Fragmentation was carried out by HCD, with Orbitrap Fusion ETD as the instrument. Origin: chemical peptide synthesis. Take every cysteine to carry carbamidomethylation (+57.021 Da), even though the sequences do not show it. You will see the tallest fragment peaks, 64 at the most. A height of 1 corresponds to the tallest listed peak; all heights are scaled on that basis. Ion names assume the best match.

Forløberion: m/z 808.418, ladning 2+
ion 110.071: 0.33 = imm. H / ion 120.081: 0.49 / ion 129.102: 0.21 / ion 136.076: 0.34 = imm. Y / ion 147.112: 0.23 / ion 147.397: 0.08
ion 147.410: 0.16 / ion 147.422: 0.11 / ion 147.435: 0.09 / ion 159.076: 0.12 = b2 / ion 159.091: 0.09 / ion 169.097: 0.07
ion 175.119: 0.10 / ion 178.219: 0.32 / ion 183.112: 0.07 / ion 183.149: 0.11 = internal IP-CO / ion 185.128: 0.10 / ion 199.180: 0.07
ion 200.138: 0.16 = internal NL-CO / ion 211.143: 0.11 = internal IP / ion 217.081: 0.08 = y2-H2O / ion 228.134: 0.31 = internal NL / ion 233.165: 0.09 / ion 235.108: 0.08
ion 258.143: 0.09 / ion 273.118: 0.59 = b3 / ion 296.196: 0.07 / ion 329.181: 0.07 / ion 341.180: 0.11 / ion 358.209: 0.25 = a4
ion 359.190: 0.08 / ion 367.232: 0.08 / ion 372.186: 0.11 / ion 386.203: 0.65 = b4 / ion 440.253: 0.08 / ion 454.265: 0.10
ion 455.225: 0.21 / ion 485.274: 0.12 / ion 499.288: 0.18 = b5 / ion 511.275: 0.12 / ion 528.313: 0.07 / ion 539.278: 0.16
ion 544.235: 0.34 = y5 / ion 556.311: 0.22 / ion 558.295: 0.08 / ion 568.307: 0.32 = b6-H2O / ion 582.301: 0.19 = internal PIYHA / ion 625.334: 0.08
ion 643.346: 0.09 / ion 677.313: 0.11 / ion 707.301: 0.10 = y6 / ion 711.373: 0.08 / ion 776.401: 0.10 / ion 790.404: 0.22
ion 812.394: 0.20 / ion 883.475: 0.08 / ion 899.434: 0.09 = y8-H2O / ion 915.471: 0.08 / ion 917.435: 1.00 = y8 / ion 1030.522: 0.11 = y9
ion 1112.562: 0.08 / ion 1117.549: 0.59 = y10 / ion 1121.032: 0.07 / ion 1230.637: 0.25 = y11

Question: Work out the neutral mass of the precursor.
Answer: Neutral mass: 1614.821 Da; formula: (m/z − 1.00728) × 2.

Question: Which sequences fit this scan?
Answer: SANLISIPIYHATES
Assignment confidence: 0.99

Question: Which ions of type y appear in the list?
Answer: y5, y6, y8, y9, y10 and y11.

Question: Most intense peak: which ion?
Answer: The ion y8 gives the peak at m/z 917.435; it corresponds to the last 8 residues (PIYHATES), charge 1+.